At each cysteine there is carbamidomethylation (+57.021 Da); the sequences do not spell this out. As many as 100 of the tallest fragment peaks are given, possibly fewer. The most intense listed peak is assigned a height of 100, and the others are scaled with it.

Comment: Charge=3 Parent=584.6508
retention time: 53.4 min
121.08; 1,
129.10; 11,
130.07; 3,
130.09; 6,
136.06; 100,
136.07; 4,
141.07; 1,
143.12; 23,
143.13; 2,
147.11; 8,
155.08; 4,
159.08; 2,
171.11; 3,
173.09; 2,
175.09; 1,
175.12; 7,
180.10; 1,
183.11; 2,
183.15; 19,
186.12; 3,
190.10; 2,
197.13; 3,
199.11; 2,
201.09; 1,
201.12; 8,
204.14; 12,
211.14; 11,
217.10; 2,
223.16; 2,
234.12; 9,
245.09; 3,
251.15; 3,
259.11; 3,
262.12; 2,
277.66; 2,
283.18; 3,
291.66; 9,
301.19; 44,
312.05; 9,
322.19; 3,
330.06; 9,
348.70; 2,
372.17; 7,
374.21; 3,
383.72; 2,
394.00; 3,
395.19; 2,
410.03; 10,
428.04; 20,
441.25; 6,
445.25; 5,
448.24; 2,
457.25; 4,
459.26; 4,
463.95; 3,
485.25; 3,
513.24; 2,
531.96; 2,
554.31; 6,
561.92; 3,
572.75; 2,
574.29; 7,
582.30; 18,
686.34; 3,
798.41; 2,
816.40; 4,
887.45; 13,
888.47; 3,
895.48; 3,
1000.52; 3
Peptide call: GLPLYAHIAELN(+0.98)GTPGK (99%)
Mods: deamidation on N12
Monoisotopic mass: 1750.9254 Da
Share of listed intensity explained: 39%
Bond coverage: 10 of 16
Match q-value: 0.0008
Protein match: Enolase (eno, A6TD53)
Residues the ladder does not order: G1-L2, P3-L4, Y5-H7, E10-L11, G13-T14
Identified fragments:
- 147.11: y_1
- 204.14: y_2
- 301.19: y_3
- 459.26: y_5
- 574.29: y_6
- 816.40: y_8
- 887.45: y_9
- 1000.52: y_10
- 686.34: y_13++
- 171.11: b_2
- 129.10: y_1-H2O
- 130.09: y_1-NH3
- 186.12: y_2-H2O
- 283.18: y_3-H2O
- 441.25: y_5-H2O
- 798.41: y_8-H2O
- 143.12: a_2
- 322.19: int. AHI
- 372.17: int. YAH
- 374.21: int. PLY
- 485.25: int. LYAH
- 582.30: int. PLYAH
- 136.07: imm. Y

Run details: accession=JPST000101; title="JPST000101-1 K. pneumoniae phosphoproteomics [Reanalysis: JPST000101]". Sampled organism(s): Klebsiella pneumoniae. Conditions of this sample: extract: phosphopeptide enrichment. Protease used: trypsin. Spectrometer: TripleTOF 5600.